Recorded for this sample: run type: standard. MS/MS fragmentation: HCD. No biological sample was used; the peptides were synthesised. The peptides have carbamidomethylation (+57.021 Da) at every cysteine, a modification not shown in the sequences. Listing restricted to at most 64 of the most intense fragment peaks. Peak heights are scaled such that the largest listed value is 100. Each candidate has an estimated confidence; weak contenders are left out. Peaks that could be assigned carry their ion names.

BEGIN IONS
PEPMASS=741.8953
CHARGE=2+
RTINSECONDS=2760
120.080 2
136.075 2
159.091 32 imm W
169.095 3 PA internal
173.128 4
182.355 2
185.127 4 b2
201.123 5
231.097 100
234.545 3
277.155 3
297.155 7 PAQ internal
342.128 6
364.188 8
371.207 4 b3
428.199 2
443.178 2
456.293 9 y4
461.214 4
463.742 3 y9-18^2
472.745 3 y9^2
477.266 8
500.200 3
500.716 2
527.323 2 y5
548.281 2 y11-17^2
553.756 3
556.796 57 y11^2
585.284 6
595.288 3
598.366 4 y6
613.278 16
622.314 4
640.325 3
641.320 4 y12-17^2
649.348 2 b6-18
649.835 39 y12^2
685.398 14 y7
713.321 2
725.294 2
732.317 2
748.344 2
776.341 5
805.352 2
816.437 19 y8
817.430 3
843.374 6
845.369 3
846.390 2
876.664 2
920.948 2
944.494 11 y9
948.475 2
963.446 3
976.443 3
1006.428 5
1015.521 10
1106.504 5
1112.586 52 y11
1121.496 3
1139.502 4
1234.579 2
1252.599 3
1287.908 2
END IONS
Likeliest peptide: ALWPAQMSAAPAIR 0.99
Mods: none; Theoretical neutral mass: 1481.7813 Da; Precursor mass error: -3.5 ppm; Matched intensity: 50%; Stretches of unproven order: A1-L2, P4-A5, P11-R14